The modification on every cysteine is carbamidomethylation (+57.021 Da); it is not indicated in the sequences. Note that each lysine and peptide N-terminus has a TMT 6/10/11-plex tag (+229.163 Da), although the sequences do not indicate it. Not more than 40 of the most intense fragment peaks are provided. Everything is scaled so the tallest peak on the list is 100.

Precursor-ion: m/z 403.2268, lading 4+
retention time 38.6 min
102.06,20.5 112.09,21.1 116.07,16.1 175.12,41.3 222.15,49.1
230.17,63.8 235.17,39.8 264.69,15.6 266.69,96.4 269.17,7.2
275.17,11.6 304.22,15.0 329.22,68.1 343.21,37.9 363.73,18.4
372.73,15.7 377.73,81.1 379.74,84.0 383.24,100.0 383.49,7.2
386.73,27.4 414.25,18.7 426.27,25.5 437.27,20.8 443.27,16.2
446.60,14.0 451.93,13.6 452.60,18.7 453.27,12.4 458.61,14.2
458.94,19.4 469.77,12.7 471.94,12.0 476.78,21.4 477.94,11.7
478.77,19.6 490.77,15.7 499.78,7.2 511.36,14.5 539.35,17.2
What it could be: {"GRIES(+79.97)PEKR": 0.99}
Molecular formula: C60[13C]8H119N18[15N]2O22P | Share of listed intensity explained: 52% | Bonds covered: 5 of 8 | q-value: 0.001 | Species: Mus musculus | Order not shown by the fragments: G1-R2, I3-E4, P6-E7
Fragment ions:
Imm-E 102.06
Imm-R-NH3 112.09
y1+ 175.12
b2++ 222.15
cleaved tag 230.17
y2++ 266.69
b4++ 343.21
b5-H3PO4++ 377.73
y4++ 379.74
y5-H3PO4++ 414.25
b2-NH3+ 426.27
y6-H3PO4++ 478.77
b7-H3PO4++ 490.77
b3-NH3+ 539.35

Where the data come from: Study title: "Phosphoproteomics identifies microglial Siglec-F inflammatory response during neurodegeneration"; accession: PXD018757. The sample comes from Mus musculus. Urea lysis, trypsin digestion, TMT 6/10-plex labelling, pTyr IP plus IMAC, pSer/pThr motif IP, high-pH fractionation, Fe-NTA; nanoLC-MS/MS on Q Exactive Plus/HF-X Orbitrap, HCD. Recorded for this sample: method: TMT labelled, phosphopeptide enrichment, LC-MS/MS. Proteins were proteolysed with trypsin. Note that fragmentation was by HCD.